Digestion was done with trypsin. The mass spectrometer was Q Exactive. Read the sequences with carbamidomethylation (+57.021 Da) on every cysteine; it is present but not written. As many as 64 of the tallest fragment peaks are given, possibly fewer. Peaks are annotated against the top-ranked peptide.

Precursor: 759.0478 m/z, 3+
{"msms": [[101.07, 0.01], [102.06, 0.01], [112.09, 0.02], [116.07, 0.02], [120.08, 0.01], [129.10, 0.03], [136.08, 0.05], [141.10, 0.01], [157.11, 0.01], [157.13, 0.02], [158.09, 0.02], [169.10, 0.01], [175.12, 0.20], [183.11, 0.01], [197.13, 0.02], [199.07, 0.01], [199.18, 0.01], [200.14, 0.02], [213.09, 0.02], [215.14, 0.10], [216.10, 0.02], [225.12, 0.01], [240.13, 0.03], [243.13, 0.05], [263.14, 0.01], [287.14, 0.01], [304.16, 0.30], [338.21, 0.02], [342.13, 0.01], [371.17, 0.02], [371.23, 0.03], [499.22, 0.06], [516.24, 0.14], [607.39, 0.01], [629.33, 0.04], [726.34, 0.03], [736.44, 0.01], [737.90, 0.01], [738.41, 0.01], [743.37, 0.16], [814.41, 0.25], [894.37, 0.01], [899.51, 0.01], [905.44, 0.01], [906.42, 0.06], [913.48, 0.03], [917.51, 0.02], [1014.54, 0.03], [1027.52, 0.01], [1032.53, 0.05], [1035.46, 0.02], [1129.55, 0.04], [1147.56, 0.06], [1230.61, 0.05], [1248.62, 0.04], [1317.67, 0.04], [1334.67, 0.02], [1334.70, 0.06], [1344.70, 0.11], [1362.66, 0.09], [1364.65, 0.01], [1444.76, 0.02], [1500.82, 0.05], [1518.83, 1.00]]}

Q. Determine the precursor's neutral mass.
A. 2274.122 Da [(m/z − 1.00728) × 3].

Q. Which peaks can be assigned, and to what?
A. 304.16 [y2]; 814.41 [y7]; 175.12 [y1]; 743.37 [y6]; 516.24 [y4]; 215.14 [a2]; 1362.66 [b11]; 499.22 [y4-NH3]; 1147.56 [b9]; 1230.61 [b10-H2O]; 243.13 [b2]; 1032.53 [b8]; 136.08 [imm(Y)]; 629.33 [y5]; 1248.62 [b10]; 1129.55 [b9-H2O]; 1014.54 [b8-H2O]; 913.48 [y8]; 726.34 [y6-NH3]; 1334.67 [a11]; 917.51 [b7]; 158.09 [y1-NH3]; 112.09 [imm(R-NH3)]; 338.21 [b3-H2O]; 213.09 [PD internal]; 216.10 [TN internal]; 899.51 [b7-H2O]; 225.12 [b2-H2O]; 607.39 [b5-H2O]; 736.44 [b6-H2O]; 102.06 [a1]; 157.11 [y1-H2O]; 1027.52 [y9]; 287.14 [y2-NH3]; 342.13 [PDE internal]

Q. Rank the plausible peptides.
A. ELLLREYDDTNVANLPDER
Probability: 99%

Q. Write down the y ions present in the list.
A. y1, y2, y4, y5, y6, y7, y8 and y9.

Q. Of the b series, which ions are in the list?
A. b2, b7, b8, b9, b10 and b11.

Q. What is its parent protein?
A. Cytoplasmic filament protein A (HMPREF9195_01618, A0AA87TEN0, Treponema medium), residues 367 to 385.